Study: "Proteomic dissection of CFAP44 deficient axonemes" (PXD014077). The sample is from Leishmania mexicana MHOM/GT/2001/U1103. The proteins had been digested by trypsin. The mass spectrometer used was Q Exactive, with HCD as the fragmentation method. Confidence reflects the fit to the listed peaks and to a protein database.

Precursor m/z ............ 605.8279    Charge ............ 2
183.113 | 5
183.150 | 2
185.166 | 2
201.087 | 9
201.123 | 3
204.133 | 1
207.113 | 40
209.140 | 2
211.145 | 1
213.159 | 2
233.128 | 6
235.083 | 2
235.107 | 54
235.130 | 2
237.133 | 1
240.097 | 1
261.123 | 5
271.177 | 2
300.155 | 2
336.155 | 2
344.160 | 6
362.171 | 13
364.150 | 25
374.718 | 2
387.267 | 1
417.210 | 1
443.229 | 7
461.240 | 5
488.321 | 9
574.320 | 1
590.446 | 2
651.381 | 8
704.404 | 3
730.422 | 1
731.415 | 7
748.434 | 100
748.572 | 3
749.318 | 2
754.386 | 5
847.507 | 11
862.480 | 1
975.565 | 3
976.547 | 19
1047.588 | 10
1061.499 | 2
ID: YAEVPYTVIR
Match confidence: very high
Formula: C57H87N13O16
Monoisotopic mass: 1209.6394 Da
Precursor mass error: +1.5 ppm
Bonds covered: 7 of 9
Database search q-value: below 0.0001
Order not shown by the fragments: V8-R10
Assigned peaks:
mz,ion
183.113,internal-TV-H2O
185.166,internal-VI-CO
201.087,internal-AE
201.123,internal-TV
207.113,a2
213.159,internal-VI
233.128,internal-PY-CO
235.107,b2
261.123,internal-PY
271.177,y2-NH3
300.155,internal-AEV
336.155,a3
344.160,internal-PYT-H2O
362.171,internal-PYT
364.150,b3
374.718,y6++
387.267,y3
461.240,internal-VPYT
488.321,y4
574.320,internal-PYTVI
651.381,y5
730.422,y6-H2O
731.415,y6-NH3
748.434,y6
847.507,y7
976.547,y8
1047.588,y9